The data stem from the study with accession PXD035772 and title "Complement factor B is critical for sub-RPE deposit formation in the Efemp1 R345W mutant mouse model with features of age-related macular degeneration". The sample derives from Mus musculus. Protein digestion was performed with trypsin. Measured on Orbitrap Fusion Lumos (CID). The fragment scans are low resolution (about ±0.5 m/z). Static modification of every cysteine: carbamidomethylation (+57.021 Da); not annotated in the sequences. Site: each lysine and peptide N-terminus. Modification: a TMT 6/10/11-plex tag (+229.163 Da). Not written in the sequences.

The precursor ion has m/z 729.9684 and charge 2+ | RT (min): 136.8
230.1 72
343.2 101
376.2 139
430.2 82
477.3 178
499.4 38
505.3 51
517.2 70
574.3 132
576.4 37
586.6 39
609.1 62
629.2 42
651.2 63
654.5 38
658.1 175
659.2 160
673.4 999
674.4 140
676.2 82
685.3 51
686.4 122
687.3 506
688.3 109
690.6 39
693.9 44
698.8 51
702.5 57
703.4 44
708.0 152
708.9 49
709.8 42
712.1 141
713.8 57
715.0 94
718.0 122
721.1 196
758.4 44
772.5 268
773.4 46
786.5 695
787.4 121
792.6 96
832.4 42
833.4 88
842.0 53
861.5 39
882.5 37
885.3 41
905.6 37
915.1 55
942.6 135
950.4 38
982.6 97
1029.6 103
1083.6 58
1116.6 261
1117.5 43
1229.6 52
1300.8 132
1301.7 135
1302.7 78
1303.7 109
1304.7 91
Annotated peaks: {"y_4": 673.4, "b_6": 786.5, "b_5": 687.3, "y_5": 772.5, "y_9": 1116.6, "p-H2O++": 721.1, "y_2": 477.3, "y_4 isotope": 674.4, "y_1": 376.2, "y_7": 942.6, "b_4": 574.3, "b_6 isotope": 787.4, "b_5 isotope": 688.3, "y_8": 1029.6, "b_1": 343.2, "b_8": 982.6, "b_2": 430.2, "b_3": 517.2, "b_9": 1083.6, "y_5 isotope": 773.4, "a_6": 758.4, "y_9 isotope": 1117.5, "b_3-H2O": 499.4, "y_3": 576.4}
Candidates:
1. LSSGIVPVTK - confident, 99%
Modifications: only the fixed ones
Molecular formula: C61[13C]8H121N13[15N]2O18
Calculated monoisotopic mass: 1457.9223 Da
Mass error: -0.0 ppm
Share of listed intensity explained: 61%
Bonds covered: 9 of 9
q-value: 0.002
Protein match: Phostensin (Ppp1r18, Q8BQ30)
Residues: 283-292